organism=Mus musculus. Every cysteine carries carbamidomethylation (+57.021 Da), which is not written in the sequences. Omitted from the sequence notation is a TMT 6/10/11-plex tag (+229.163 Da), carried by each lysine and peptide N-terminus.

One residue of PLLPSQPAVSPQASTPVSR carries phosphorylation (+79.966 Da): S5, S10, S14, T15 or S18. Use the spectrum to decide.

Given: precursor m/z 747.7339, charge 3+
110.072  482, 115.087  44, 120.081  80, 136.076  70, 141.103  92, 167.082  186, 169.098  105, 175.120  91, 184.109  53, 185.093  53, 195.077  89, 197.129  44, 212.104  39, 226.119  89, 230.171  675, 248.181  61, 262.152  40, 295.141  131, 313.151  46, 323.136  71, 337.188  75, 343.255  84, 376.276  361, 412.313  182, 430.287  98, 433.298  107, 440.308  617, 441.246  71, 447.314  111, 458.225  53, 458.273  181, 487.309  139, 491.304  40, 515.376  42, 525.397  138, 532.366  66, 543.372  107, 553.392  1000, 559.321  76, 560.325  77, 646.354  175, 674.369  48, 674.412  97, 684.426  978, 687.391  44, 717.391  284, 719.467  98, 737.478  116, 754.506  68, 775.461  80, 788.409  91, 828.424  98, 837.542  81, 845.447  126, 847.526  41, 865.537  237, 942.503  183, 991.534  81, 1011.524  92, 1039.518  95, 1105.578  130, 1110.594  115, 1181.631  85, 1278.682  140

site: S10 | peptide: PLLPSQPAVS[+79.9663]PQASTPVSR. y6 at 646.354, y7 at 717.391 and y9 at 942.503: consistent with S10, not with S14. The ions b5 at 737.478 and b6 at 865.537 fit S10 and not S5. ion(s): y6 at 646.354, y7 at 717.391 and y9 at 942.503 | fits: S10 | does not fit: T15.

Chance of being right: 99%
Fragment ions: 141.103 -> int. PA-CO; 167.082 -> int. PS-H2O; 169.098 -> int. PA; 175.120 -> y1; 185.093 -> int. PS; 197.129 -> int. PV; 226.119 -> int. QP; 230.171 -> cleaved tag; 262.152 -> y2; 295.141 -> int. PSQ-H2O; 313.151 -> int. PSQ; 412.313 -> a2; 440.308 -> b2; 441.246 -> y4-NH3; 458.273 -> y4; 525.397 -> a3; 553.392 -> b3; 559.321 -> y5; 646.354 -> y6; 717.391 -> y7; 719.467 -> b5-H2O; 737.478 -> b5; 828.424 -> y8-NH3; 837.542 -> a6; 845.447 -> y8; 847.526 -> b6-H2O; 865.537 -> b6; 942.503 -> y9; 1011.524 -> y10-H3PO4; 1110.594 -> y11-H3PO4; 1181.631 -> y12-H3PO4; 1278.682 -> y13-H3PO4